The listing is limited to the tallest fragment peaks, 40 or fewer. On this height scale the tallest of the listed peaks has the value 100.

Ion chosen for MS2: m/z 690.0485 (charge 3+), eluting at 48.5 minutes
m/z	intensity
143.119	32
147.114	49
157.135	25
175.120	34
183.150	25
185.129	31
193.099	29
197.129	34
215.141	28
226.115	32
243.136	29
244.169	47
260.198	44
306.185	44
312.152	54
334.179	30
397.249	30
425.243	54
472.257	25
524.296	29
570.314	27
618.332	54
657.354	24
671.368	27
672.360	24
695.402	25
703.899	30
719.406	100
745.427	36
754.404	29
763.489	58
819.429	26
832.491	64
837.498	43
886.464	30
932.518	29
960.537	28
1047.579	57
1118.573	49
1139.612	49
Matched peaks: 618.332 (b5), 1139.612 (y11), 147.114 (y1), 306.185 (a2), 334.179 (b2), 886.464 (y8), 243.136 (y4-H2O(2+)), 193.099 (a1), 570.314 (y11(2+)), 657.354 (y6)
Best hit: (+57.02)-YILGNPLTPGVTQGPQIDK [low]

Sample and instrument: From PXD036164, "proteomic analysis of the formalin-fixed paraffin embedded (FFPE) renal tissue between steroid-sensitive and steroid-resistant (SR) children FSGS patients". The biological source of the sample is Homo sapiens. Experimental condition: material: kidney biopsy, formalin-fixed paraffin-embedded; clinical group: focal segmental glomerulosclerosis (children). Protease used: trypsin. Spectra from Q Exactive HF, fragmentation method HCD.